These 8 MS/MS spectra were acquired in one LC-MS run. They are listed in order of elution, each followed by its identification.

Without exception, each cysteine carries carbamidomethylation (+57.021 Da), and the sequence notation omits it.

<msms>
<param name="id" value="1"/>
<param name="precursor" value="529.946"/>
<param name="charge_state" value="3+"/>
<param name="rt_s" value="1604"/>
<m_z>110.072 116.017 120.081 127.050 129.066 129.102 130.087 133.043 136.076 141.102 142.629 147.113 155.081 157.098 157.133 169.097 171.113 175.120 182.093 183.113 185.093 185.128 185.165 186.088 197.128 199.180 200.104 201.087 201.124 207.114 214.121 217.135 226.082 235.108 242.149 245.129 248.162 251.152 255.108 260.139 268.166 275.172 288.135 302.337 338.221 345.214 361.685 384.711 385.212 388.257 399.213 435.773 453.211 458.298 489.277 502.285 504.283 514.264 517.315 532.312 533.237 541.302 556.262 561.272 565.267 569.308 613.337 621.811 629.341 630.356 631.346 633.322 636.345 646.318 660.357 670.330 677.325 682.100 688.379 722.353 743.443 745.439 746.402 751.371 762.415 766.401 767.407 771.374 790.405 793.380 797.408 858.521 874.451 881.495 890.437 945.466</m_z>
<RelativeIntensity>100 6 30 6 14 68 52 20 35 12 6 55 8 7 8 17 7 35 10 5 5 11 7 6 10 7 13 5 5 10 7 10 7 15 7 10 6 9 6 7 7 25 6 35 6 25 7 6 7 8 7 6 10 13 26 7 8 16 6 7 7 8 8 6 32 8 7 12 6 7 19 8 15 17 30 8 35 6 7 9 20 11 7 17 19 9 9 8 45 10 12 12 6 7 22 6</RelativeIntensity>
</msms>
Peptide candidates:
  DRIEYIHSDLPTK selected as M+1 (0.99)
PTMs: none
Organism: Giardia duodenalis
Precursor neutral mass: 1586.816 Da (M+1 peak)
Peak annotations:
mz,ion
110.072,imm H
129.102,y1-H2O+
130.087,y1-NH3+
136.076,imm Y
147.113,y1+
248.162,y2+
255.108,b2-NH3+
345.214,y3+
399.213,y7++
453.211,internal IHSD
458.298,y4+
514.264,b4+
556.262,b9-H2O++
565.267,b9++
621.811,b10++
660.357,y6+
670.330,b11++
677.325,b5+
762.415,a6+
790.405,b6+
797.408,y7+

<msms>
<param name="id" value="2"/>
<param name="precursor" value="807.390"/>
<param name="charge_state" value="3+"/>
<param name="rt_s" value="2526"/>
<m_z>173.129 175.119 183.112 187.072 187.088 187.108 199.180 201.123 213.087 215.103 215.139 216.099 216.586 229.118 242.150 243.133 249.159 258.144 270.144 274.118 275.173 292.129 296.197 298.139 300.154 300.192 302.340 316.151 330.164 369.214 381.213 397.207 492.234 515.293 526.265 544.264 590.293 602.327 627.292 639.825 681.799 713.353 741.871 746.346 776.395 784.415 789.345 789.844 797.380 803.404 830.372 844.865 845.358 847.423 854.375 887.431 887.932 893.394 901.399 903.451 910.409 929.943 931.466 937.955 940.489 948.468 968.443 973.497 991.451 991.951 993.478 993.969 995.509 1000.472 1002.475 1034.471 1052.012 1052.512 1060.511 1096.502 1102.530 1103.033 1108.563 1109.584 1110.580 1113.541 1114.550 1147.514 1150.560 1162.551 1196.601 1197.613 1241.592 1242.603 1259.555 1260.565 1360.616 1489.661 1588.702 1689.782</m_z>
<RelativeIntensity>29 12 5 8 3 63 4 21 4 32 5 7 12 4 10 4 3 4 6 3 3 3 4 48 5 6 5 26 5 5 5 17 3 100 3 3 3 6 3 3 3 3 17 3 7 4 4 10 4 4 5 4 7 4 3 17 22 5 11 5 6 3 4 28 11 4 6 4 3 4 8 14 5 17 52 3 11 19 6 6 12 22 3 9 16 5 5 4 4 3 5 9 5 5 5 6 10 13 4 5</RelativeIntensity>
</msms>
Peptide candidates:
  DVTVETYQGFVETYRDPSGVR selected as M+2 (0.99)
PTMs: none
Precursor neutral mass: 2419.148 Da (M+2 peak)
Peak annotations:
mz,ion
173.129,internal VT-CO
175.119,y1+
183.112,internal VT-H2O
187.108,a2+
201.123,internal VT
213.087,internal DP
215.103,b2+
229.118,internal VE
292.129,internal YQ
298.139,b3-H2O+
300.192,internal VTV
316.151,b3+
330.164,internal TVE
397.207,b4-H2O+
515.293,y5+
544.264,b5+
590.293,y10++
639.825,y11++
713.353,y12++
741.871,y13++
797.380,y14-NH3++
887.431,y15++
887.932,y15++ isotope
931.466,y8-H2O+
937.955,y16++
991.951,b17-H2O++
993.478,y17-H2O++
993.969,y17-NH3++
1002.475,y17++
1052.012,y18++
1052.512,y18++ isotope
1102.530,y19++
1103.033,y19++ isotope
1162.551,y10-NH3+

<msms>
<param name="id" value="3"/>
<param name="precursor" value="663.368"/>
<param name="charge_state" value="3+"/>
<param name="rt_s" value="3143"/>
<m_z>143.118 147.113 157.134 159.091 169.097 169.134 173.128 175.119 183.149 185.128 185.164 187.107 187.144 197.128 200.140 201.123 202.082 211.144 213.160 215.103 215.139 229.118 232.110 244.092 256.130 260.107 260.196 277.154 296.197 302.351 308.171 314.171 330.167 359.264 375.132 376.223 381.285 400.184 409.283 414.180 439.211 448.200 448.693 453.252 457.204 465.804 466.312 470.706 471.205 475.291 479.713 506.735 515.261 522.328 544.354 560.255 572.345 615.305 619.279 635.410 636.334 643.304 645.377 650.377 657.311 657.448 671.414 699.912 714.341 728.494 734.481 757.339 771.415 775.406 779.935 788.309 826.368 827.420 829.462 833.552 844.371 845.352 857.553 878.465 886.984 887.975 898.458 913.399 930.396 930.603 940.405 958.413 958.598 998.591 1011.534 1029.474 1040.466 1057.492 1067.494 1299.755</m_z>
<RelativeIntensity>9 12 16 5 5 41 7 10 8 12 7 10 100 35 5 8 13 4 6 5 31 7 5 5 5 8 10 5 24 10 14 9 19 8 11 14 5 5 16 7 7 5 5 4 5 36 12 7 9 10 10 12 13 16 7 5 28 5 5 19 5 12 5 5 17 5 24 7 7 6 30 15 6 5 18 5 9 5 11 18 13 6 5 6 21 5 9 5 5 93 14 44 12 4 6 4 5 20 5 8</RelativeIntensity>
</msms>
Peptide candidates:
  IGHMGFNSNVPVVLYVLK selected as M+1 (0.99)
PTMs: none
Precursor neutral mass: 1987.082 Da (M+1 peak)
Peak annotations:
mz,ion
143.118,a2+
147.113,y1+
260.196,y2+
296.197,internal VPV
308.171,b3+
359.264,y3+
376.223,internal VLY
409.283,internal PVVL
414.180,b8-NH3++
439.211,b4+
465.804,y8++
470.706,b9-H2O++
471.205,b9-NH3++
475.291,internal VVLY
479.713,b9++
522.328,y4+
572.345,internal PVVLY
615.305,a6+
635.410,y5+
643.304,b6+
671.414,internal PVVLYV
734.481,y6+
757.339,b7+
826.368,b8-H2O+
833.552,y7+
844.371,b8+
930.603,y8+
940.405,b9-H2O+
958.413,b9+
1040.466,b10-NH3+
1057.492,b10+

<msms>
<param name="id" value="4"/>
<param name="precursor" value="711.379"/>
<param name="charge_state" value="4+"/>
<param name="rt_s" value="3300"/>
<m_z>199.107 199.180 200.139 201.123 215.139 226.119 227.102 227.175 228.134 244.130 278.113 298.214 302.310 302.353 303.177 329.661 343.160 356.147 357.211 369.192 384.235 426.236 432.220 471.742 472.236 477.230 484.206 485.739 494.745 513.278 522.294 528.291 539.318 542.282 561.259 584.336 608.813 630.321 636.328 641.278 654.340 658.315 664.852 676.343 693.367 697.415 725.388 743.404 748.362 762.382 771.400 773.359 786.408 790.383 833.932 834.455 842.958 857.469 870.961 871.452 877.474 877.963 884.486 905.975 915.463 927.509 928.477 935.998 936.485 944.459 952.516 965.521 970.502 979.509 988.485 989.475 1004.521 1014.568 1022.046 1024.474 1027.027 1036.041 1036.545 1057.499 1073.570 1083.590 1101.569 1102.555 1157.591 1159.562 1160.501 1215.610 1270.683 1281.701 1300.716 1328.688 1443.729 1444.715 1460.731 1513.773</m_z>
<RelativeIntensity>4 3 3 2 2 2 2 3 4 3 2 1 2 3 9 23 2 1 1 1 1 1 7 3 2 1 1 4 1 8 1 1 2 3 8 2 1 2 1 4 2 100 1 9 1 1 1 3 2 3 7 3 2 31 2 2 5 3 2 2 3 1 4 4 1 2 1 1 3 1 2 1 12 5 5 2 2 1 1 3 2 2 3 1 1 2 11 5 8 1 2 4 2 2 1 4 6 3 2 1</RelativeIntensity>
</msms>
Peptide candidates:
  RNIEYNPTINIDKIWSLIPEEQR selected as M+1 (0.99)
PTMs: none
Organism: Giardia duodenalis
Precursor neutral mass: 2841.487 Da (M+1 peak)
Peak annotations:
mz,ion
199.107,internal PT
199.180,internal LI-CO
200.139,internal NI-CO
201.123,internal SL
215.139,internal TI
227.102,internal PE
227.175,internal LI
228.134,internal NI
244.130,internal DK
278.113,internal YN
303.177,y2+
329.661,y5++
343.160,internal NID
356.147,internal PEE
357.211,internal IDK
384.235,b3+
426.236,internal NPTI
432.220,y3+
484.206,internal PEEQ
485.739,b8-H2O++
494.745,b8++
513.278,b4+
539.318,internal PTINI
542.282,b9-H2O++
561.259,y4+
654.340,internal PTINID
658.315,y5+
664.852,b11++
676.343,b5+
771.400,y6+
773.359,b6-NH3+
786.408,b13++
790.383,b6+
842.958,b14++
870.961,y14++
884.486,y7+
927.509,y15++
935.998,b15++
970.502,b16-H2O++
979.509,b16++
988.485,b8+
1036.041,b17++
1036.545,b17++ isotope
1073.570,a9+
1083.590,y18++
1101.569,b9+
1157.591,y9+
1215.610,b10+
1270.683,y10+
1328.688,b11+
1443.729,b12+

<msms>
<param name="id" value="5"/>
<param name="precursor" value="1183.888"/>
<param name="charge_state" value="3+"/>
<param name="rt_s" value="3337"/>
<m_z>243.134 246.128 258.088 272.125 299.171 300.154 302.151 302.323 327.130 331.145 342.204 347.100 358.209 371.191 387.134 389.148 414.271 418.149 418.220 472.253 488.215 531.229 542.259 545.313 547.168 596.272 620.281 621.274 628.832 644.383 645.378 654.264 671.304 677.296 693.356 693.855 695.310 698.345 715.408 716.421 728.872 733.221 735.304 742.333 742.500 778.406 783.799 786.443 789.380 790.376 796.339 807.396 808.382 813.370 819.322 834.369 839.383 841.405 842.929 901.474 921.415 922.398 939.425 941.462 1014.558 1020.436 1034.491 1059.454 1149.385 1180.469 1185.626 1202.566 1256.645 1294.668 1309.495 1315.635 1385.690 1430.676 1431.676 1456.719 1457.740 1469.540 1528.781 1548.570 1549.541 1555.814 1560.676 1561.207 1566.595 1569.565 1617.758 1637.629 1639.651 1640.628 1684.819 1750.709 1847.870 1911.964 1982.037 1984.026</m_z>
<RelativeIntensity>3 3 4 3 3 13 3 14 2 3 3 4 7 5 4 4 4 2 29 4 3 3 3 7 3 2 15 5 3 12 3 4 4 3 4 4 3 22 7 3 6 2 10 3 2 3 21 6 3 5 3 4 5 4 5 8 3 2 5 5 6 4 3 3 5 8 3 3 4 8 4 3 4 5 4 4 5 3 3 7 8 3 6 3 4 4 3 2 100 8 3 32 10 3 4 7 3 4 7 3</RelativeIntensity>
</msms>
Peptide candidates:
  KTALMVAADLGNAEAVELLAPCECGEVDSDGWR selected as M+2 (0.99)
PTMs: only the fixed ones
Precursor neutral mass: 3548.642 Da (M+2 peak)
Peak annotations:
mz,ion
243.134,internal EL
258.088,internal PC
272.125,internal AEA
300.154,internal ADL
302.151,internal MVA
342.204,internal VEL
347.100,internal ECG
358.209,b7++
371.191,internal AADL
387.134,internal PCE
414.271,b4+
418.220,y3+
545.313,b5+
620.281,y5+
628.832,b13++
644.383,b6+
693.356,b14++
693.855,b14++ isotope
715.408,b7+
728.872,b15++
733.221,internal PCECGE
735.304,y6+
778.406,b16++
783.799,y13++
786.443,b8+
819.322,y14++
834.369,y7+
842.929,b17++
901.474,b9+
1014.558,b10+
1020.436,y9+
1180.469,y10+
1185.626,b12+
1256.645,b13+
1309.495,y11+
1385.690,b14+
1456.719,b15+
1469.540,y12+
1548.570,y13-H2O+
1549.541,y13-NH3+
1555.814,b16+
1566.595,y13+
1637.629,y14+
1750.709,y15+
1982.037,b20+

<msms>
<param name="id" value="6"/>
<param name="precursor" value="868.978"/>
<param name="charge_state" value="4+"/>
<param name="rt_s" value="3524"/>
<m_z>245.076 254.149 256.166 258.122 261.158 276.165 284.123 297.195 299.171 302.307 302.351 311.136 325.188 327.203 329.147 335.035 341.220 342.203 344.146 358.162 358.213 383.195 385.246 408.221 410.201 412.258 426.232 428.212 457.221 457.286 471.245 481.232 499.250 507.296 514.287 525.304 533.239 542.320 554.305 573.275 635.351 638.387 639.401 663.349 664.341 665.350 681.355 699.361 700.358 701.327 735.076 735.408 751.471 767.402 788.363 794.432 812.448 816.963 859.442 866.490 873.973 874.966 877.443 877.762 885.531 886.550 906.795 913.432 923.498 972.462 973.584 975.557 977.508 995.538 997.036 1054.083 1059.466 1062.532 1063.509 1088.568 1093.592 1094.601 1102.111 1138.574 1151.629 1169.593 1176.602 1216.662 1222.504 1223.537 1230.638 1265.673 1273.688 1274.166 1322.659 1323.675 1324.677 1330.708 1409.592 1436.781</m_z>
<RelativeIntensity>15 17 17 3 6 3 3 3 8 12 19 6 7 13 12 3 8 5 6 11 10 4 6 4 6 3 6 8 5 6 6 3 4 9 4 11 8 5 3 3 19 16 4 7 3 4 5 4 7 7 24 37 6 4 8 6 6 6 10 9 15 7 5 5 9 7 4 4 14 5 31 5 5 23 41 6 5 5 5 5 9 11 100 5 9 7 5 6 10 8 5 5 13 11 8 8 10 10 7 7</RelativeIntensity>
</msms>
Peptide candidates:
  SSPGVATVIIDEVPIFVNTEEATKPLKPYVTR selected as M+2 (0.90)
PTMs: none
Precursor neutral mass: 3471.883 Da (M+2 peak)
Peak annotations:
mz,ion
254.149,internal PGV
276.165,y2+
311.136,b4-H2O+
325.188,internal PGVA
327.203,internal TKP
329.147,b4+
342.203,internal IID
344.146,internal DEV
358.162,internal IDE
358.213,y3-NH3+
385.246,internal ATVI
410.201,b5-H2O+
426.232,internal PGVAT
428.212,b5+
471.245,internal IIDE
481.232,b6-H2O+
499.250,b6+
525.304,internal PGVATV
635.351,y5+
681.355,b8-H2O+
699.361,b8+
700.358,b8+ isotope
735.076,y19+++
735.408,y19+++ isotope
794.432,b9-H2O+
812.448,b9+
816.963,y14++
873.973,y15++
923.498,y16++
973.584,y8+
997.036,y17++
1093.592,y19-NH3++
1102.111,y19++
1151.629,y20++
1169.593,b12+
1273.688,y22++

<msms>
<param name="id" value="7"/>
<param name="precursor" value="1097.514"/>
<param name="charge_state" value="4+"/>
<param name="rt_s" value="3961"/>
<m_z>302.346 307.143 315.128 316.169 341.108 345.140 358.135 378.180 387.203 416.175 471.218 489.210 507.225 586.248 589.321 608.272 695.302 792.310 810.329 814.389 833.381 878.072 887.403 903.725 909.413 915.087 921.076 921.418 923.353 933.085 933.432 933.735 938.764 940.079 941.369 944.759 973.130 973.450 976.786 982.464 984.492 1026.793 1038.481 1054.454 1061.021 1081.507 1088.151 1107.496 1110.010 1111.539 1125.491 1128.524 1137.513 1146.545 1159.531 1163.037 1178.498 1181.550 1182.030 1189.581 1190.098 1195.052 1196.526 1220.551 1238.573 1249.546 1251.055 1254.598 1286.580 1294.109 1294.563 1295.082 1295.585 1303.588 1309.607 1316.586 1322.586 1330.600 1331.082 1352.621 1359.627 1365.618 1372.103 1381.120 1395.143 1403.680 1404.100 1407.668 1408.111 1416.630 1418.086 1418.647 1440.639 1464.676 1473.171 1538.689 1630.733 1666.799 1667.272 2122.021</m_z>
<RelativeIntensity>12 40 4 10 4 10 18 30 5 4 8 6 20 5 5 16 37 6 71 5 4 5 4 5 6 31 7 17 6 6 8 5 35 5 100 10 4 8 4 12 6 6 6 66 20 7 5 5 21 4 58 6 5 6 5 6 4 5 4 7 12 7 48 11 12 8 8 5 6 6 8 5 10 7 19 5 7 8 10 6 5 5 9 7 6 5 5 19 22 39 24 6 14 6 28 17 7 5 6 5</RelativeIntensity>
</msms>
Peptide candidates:
  NQDLDTALLLVEHEHSMTNYDGYTAIMLAALMDSTEACK selected as M+2 (0.99)
PTMs: only the fixed ones
Organism: Giardia duodenalis
Precursor neutral mass: 4386.027 Da (M+2 peak)
Peak annotations:
mz,ion
307.143,y2+
316.169,internal AIM
341.108,b3-NH3+
358.135,b3+
378.180,y3+
387.203,internal MLAA
471.218,b4+
489.210,y4-H2O+
507.225,y4+
586.248,b5+
608.272,y5+
695.302,y6+
792.310,y7-H2O+
810.329,y7+
887.403,b23+++
921.076,b24+++
921.418,b24+++ isotope
923.353,y8-H2O+
941.369,y8+
944.759,b25+++
973.450,y18++
982.464,b26+++
984.492,b9+
1054.454,y9+
1081.507,b19++
1107.496,y10-H2O+
1125.491,y10+
1163.037,b20++
1178.498,y11-H2O+
1196.526,y11+
1220.551,b21++
1309.607,y12+
1330.600,b23++
1372.103,b24-H2O++
1381.120,b24++
1408.111,b25-NH3++
1416.630,b25++
1440.639,y13+
1464.676,b26-NH3++
1473.171,b26++
1538.689,b27++
1630.733,b29++

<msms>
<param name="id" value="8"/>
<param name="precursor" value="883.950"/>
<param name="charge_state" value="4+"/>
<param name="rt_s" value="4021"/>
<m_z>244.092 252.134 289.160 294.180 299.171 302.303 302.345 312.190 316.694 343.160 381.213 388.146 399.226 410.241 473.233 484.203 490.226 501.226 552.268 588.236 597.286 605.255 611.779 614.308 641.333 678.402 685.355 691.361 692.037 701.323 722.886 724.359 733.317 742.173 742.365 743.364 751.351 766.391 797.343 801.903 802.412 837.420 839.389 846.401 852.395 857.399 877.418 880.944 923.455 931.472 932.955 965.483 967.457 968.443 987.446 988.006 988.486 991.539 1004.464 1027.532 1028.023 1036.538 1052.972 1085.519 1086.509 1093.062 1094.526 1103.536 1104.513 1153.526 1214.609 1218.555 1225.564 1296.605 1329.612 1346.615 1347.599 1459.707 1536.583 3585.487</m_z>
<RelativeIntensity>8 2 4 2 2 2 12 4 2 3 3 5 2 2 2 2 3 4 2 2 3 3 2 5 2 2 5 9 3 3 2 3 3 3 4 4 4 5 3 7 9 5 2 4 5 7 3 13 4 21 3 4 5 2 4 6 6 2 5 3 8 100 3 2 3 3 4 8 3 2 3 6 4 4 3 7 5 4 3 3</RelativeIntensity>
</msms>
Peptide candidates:
  TGNDLLQDFVDQIPLTSAASYLCHLAIRENR selected as M+2 (0.99)
PTMs: only the fixed ones
Precursor neutral mass: 3531.771 Da (M+2 peak)
Peak annotations:
mz,ion
244.092,internal QD
289.160,y2+
294.180,internal PLT-H2O
312.190,internal PLT
343.160,internal NDL
388.146,b4+
473.233,a5+
484.203,b5-NH3+
490.226,internal QDFV
501.226,b5+
597.286,b6-NH3+
614.308,b6+
691.361,y18+++
722.886,y11++
724.359,b7-H2O+
742.365,b7+
743.364,b7+ isotope
766.391,y12++
801.903,y13++
802.412,y13++ isotope
837.420,y14++
839.389,b8-H2O+
857.399,b8+
880.944,y15++
931.472,y16++
987.446,b9-NH3+
988.006,y17++
991.539,y8-NH3+
1004.464,b9+
1027.532,y18-H2O++
1028.023,y18-NH3++
1036.538,y18++
1085.519,b10-H2O+
1086.509,b10-NH3+
1093.062,y19++
1103.536,b10+
1214.609,y21++
1218.555,b11+
1329.612,b12-NH3+
1346.615,b12+
1459.707,b13+

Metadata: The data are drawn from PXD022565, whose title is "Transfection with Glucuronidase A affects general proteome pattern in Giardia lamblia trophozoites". The material is from Giardia duodenalis assemblage B. Sample conditions: strain: WBC6; material: trophozoites; genotype: wild type (untransfected); medium: modified TYI-S-33. Protease used: trypsin. Instrument: Q Exactive HF, HCD.